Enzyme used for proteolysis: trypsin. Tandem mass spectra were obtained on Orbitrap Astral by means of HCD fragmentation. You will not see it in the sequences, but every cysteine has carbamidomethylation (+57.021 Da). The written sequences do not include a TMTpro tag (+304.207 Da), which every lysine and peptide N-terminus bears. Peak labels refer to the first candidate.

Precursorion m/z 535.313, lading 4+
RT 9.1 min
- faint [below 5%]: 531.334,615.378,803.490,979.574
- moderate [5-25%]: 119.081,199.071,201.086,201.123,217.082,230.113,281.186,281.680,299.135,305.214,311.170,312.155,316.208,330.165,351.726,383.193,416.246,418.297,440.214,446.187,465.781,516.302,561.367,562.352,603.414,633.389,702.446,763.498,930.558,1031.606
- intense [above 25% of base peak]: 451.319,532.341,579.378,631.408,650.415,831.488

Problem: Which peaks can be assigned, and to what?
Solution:
ion	m/z
y1 +K	451.319
y2 +Q	579.378
y3 +A	650.415
y4 +I	763.498
y6 +SE	979.574
b1 +L	418.297
b2 +N	532.341
b3 +V	631.408
b4 +A	702.446
b5 +E	831.488
b6 +V	930.558
b7 +T	1031.606
y2-H2O	561.367
y2-NH3	562.352
y2-NH3++	281.680
y3-NH3	633.389
a3	603.414
a5	803.490
internal-SE-H2O	199.071
internal-AE	201.086
internal-VT	201.123
internal-SE	217.082
internal-TQ	230.113
internal-EVT-H2O	312.155
internal-EVT	330.165
internal-TQSE	446.187
intact tag	305.214

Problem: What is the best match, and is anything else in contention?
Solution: LNVAEVTQSEIAQK - 0.99

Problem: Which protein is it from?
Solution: Alpha-parvin (PARVA, Q9NVD7), residues 141 to 154.

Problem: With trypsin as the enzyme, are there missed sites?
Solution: There are none.

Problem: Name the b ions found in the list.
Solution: b1, b2, b3, b4, b5, b6 and b7.

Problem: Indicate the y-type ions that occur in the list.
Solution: y1, y2, y3, y4 and y6.